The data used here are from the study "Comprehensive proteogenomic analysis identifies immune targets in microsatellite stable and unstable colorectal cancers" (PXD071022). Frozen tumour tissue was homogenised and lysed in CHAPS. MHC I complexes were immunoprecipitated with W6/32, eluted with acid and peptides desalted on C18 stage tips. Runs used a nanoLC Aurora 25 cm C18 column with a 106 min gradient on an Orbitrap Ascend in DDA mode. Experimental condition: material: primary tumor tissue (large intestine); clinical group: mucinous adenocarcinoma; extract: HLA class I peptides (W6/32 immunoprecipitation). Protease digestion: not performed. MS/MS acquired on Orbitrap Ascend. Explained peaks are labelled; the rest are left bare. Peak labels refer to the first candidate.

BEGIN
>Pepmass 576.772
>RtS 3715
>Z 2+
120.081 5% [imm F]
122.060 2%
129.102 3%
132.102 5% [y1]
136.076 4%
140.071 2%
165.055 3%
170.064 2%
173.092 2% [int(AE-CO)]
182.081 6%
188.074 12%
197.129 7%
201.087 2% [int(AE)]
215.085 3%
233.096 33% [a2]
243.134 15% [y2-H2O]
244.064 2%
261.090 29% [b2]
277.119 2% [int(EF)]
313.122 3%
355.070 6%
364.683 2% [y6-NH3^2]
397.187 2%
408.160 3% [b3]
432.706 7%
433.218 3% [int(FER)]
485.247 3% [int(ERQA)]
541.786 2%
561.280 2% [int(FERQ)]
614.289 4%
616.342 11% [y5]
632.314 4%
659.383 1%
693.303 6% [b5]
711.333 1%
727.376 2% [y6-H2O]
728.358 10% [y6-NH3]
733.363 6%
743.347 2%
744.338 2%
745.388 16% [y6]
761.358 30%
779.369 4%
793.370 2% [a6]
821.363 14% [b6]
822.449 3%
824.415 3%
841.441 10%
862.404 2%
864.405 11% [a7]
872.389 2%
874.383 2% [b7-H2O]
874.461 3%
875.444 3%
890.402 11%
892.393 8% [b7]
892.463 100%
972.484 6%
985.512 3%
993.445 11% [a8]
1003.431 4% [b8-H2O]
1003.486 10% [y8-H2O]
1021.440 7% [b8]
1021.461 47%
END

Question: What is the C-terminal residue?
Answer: Leucine or isoleucine, i.e. L/I.

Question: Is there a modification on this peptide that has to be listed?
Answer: Nope.

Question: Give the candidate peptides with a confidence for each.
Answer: MEFERQAEI
Confidence: very high, 99%

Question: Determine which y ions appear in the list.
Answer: y1, y5 and y6.

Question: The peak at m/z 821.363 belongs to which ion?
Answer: The peak at m/z 821.363 comes from b6, that is, the first 6 residues (MEFERQ), charge 1+.

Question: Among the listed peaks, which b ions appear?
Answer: b2, b3, b5, b6, b7 and b8.